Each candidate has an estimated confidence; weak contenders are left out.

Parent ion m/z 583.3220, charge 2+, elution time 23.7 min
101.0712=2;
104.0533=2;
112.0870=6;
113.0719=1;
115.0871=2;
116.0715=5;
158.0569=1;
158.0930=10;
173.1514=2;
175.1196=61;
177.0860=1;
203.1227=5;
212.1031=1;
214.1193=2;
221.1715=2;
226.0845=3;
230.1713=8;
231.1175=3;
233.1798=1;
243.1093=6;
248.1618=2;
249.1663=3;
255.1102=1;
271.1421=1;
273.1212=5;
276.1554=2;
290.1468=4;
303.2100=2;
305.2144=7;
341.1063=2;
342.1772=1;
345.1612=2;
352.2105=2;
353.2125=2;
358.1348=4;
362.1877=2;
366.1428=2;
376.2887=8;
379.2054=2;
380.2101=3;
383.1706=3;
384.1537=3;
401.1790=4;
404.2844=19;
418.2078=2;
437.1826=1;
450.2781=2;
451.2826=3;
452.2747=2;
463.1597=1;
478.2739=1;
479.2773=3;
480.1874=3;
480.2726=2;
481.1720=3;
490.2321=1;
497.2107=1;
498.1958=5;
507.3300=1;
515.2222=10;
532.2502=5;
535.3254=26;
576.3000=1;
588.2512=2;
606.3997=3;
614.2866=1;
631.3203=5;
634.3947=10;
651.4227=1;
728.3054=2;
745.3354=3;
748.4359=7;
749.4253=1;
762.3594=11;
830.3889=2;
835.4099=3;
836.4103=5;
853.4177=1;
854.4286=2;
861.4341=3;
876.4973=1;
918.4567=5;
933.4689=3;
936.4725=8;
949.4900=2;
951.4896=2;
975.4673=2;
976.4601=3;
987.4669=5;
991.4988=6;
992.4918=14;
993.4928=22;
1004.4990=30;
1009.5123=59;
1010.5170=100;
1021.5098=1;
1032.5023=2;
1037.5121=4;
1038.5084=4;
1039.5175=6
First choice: [+304.2071]-VMVNQDR
Confidence: confident
Formula: C42[13C]7H85N13[15N]2O15S
Theoretical neutral mass: 1164.6246 Da
Backbone bonds with an ion: 6 of 6
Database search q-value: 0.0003
Protein: Kinesin-like protein KIF21A (Kif21a, Q9QXL2)
Position in protein: 375-381
Residues whose order the peaks leave open: none
Labelled peaks: 101.0712 is imm Q, 104.0533 is imm M, 112.0870 is imm R-NH3, 158.0930 is y1-NH3, 175.1196 is y1, 273.1212 is y2-NH3, 290.1468 is y2, 305.2144 is intact tag, 342.1772 is internal-VNQ, 345.1612 is internal-MVN, 358.1348 is internal-NQD, 376.2887 is a1, 401.1790 is y3-NH3, 404.2844 is b1, 418.2078 is y3, 507.3300 is a2, 515.2222 is y4-NH3, 532.2502 is y4, 535.3254 is b2, 606.3997 is a3, 614.2866 is y5-NH3, 631.3203 is y5, 634.3947 is b3, 745.3354 is y6-NH3, 748.4359 is b4, 762.3594 is y6, 876.4973 is b5

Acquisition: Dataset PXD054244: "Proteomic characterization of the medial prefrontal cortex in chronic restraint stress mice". This sample is of Mus musculus origin. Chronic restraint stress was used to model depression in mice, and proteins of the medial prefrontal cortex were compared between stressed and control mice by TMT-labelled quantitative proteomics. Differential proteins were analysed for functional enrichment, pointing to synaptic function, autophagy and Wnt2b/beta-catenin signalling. Recorded for this sample: material: medial prefrontal cortex. The digestion used trypsin. Spectrometer: Orbitrap Fusion Lumos.